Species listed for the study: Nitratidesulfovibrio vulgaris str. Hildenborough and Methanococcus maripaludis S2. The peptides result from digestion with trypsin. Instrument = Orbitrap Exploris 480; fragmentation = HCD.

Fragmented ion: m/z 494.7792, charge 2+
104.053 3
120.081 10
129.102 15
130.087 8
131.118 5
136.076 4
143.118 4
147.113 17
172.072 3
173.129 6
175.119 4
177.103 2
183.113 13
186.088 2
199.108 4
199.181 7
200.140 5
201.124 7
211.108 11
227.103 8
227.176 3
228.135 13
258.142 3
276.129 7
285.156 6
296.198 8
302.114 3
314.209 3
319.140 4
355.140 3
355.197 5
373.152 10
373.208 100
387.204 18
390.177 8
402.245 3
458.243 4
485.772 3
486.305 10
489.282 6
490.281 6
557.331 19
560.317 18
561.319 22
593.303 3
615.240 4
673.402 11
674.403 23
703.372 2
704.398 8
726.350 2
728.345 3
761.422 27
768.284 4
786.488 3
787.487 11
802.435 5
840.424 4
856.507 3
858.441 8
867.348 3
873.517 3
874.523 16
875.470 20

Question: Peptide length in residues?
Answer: It contains 9 residues.

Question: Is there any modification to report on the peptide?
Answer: Negative.

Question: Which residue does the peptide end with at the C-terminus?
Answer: Lysine, written K.

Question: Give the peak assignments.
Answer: 120.081 is immonium F | 129.102 is y1-H2O | 130.087 is y1-NH3 | 147.113 is y1 | 172.072 is int NG | 199.108 is int PE-CO | 200.140 is a2 | 211.108 is b2-NH3 | 227.103 is int PE | 228.135 is b2 | 258.142 is y2-H2O | 285.156 is b3 | 319.140 is int NGF | 355.197 is y3-H2O | 373.208 is y3 | 390.177 is int NGFA | 485.772 is precursor-H2O^2+ | 557.331 is y5 | 704.398 is y6 | 761.422 is y7 | 858.441 is y8-NH3 | 875.470 is y8

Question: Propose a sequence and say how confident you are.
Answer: LNGFAIPEK
Probability correct: 0.99
Next best: none in contention
Likely also present: ISIIASGGIR (2+, m/z 493.80): 175.119 is y1 | 201.124 is b2 | 314.209 is b3 | 402.245 is y4 | 489.282 is y5 | 560.317 is y6 | 673.402 is y7 | 786.488 is y8 | 873.517 is y9